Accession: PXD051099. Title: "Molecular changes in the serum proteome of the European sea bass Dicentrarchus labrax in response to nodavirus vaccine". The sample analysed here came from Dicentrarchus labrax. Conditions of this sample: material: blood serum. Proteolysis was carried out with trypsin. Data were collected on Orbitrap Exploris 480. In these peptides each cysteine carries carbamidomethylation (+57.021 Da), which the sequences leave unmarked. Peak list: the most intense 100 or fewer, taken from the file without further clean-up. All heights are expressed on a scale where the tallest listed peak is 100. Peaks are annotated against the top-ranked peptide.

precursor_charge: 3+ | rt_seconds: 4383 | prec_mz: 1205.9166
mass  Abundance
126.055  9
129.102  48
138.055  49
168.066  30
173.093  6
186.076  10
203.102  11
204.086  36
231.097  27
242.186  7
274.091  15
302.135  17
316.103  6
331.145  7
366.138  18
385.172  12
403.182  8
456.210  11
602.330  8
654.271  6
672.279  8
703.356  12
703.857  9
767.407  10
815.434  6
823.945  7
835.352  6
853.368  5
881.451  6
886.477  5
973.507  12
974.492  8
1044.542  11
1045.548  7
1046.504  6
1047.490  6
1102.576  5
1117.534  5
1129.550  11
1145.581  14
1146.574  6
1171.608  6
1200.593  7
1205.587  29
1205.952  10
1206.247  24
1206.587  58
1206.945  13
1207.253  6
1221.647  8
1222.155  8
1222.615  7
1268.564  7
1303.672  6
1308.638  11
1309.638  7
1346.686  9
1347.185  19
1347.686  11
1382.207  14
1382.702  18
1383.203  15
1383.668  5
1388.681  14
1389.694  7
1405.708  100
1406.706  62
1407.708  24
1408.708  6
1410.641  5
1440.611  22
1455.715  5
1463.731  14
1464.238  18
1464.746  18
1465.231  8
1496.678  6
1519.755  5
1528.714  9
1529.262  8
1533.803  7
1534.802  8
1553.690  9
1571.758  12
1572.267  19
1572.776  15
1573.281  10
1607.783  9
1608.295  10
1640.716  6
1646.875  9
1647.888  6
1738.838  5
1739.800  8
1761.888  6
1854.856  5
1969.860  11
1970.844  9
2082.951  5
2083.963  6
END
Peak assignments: 129.102: y1-H2O+, 173.093: AT internal, 203.102: a2+, 231.097: b2+, 242.186: y2-H2O+, 302.135: b3+, 385.172: b4-H2O+, 403.182: b4+, 456.210: b5-H2O+, 602.330: y5+, 672.279: b7-H2O+, 703.356: y13++, 703.857: y13++ 13C, 767.407: y14++, 815.434: y7+, 823.945: y15++, 835.352: b8-H2O+, 853.368: b8+, 881.451: y16++, 886.477: y8+, 973.507: y9+, 1044.542: y10+, 1045.548: y10+ 13C, 1102.576: y20++, 1145.581: y11+, 1146.574: y11+ 13C, 1221.647: y22++, 1222.155: y22++ 13C, 1308.638: y12+, 1309.638: y12+ 13C, 1346.686: y24++, 1347.185: y24++ 13C, 1347.686: y24++ 13C2, 1382.207: y25++, 1382.702: y25++ 13C, 1383.203: y25++ 13C2, 1388.681: y13-NH3+, 1389.694: y13-NH3+ 13C, 1405.708: y13+, 1406.706: y13+ 13C, 1407.708: y13+ 13C2, 1408.708: y13+ 13C3, 1463.731: y26++, 1464.238: y26++ 13C, 1464.746: y26++ 13C2, 1519.755: y27-NH3++, 1533.803: y14+, 1534.802: y14+ 13C, 1571.758: y28++, 1572.267: y28++ 13C, 1572.776: y28++ 13C2, 1573.281: y28++ 13C3, 1640.716: b15+, 1646.875: y15+, 1647.888: y15+ 13C, 1761.888: y16+, 1854.856: b17+, 1969.860: b18+, 2082.951: b19+, 2083.963: b19+ 13C
Sequence: TEATASEYASYTHDITIDLKPYTASANVNNNLK
Confidence: 99%
Competing matches: none
Formula: C157H243N41O57
Precursor error: -2.7 ppm
Intensity explained: 61%
Bonds covered: 21 of 32
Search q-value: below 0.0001
Source protein: Vitellogenin domain-containing protein (apobb.1, A0A8C4GX89)
Position in protein: 1664-1696
Observed mass: 3614.728 Da